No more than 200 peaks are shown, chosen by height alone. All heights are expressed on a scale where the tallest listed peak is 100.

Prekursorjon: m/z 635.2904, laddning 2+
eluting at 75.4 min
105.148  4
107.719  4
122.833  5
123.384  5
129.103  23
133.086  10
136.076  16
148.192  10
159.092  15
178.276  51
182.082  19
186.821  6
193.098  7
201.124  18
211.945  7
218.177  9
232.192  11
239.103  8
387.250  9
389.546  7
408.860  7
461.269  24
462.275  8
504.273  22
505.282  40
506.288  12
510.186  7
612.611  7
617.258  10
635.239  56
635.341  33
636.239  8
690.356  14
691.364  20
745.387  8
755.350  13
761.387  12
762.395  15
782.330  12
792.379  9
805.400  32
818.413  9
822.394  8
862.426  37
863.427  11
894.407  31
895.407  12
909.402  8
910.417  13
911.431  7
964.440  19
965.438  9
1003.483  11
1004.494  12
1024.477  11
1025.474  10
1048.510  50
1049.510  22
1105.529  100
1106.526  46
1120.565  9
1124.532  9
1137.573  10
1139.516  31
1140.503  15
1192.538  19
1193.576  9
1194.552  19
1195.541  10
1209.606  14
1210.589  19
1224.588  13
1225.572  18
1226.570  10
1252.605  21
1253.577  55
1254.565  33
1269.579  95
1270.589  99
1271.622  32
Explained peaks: 182.082 is y1 +Y; 239.103 is y2 +G; 782.330 is y6; 910.417 is y7 +K; 894.407 is z7; 505.282 is c4; 691.364 is c5 +W; 805.400 is c6 +N; 862.426 is c7 +G; 1048.510 is c8 +W; 1105.529 is c9 +G; 504.273 is c4-H; 690.356 is c5-H; 201.124 is a2; 1269.579 is precursor; 136.076 is immonium Y; 159.092 is immonium W; 506.288 is c4 iso1; 863.427 is c7 iso1; 895.407 is z7 iso1; 1049.510 is c8 iso1; 1106.526 is c9 iso1; 1270.589 is precursor iso1
Peptide call: EVMKWNGWGY
Certainty: 99%
Modifications: none
Elemental formula: C60H80N14O15S
Precursor mass error: +1.1 ppm
Bonds covered: 7 of 9
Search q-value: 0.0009
Protein match: Alkyldihydroxyacetonephosphate synthase, peroxisomal (AGPS, O00116)
Location: 89-98
Taxon: Homo sapiens

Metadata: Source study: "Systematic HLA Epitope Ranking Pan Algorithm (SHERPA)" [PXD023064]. Source species: Homo sapiens. These are peptides measured without any protease digest. Fragment spectra were generated by EThcD and measured on Orbitrap Fusion Lumos.